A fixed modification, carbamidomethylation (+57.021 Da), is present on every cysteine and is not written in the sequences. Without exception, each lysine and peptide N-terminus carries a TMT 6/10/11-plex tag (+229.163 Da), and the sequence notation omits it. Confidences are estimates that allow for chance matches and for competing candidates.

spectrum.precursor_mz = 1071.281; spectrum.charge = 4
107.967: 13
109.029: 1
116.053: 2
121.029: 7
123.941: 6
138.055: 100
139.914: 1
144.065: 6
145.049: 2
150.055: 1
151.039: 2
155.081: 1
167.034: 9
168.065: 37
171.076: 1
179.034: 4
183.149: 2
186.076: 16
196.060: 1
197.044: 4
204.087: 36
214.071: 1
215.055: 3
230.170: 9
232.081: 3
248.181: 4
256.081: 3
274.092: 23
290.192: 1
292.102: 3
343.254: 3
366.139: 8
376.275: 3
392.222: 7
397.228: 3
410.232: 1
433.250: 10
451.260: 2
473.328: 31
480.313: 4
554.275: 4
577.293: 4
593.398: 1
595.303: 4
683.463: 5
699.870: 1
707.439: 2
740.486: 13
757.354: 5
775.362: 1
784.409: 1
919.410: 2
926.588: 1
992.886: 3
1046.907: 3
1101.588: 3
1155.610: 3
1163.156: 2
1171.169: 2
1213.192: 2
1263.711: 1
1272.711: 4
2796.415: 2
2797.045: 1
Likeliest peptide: LHINHNNLTESVGPLPK, glycosylated (about 1940 Da of glycan, composition uncertain), taking the precursor as the M+1 isotope peak
Assignment confidence: 90%
Fragment ions:
| m/z | ion |
|---|---|
| 138.055 | oxonium HexNAc fragment |
| 144.065 | oxonium HexNAc fragment |
| 155.081 | internal GP |
| 168.065 | oxonium HexNAc-2H2O |
| 186.076 | oxonium HexNAc-H2O |
| 204.087 | oxonium HexNAc |
| 230.170 | cleaved tag |
| 343.254 | b1 |
| 366.139 | oxonium HexHexNAc |
| 376.275 | y1 |
| 473.328 | y2 |
| 480.313 | b2 |
| 593.398 | b3 |
| 683.463 | y4 |
| 699.870 | b10-17(2+) |
| 707.439 | b4 |
| 740.486 | y5 |
| 926.588 | y7 |
| 1171.169 | Y0(2+) |
| 1272.711 | Y1(2+) |

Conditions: Sample source (organism): Homo sapiens. Sample details: run type: fraction series; material: corneal stroma tissue (surgical lenticule); clinical group: myopia; tmt channels: low myopia (3 pools) and high myopia (3 pools); fraction: fraction 11. The proteins had been digested by trypsin. The instrument was Q Exactive, and the fragmentation method was HCD.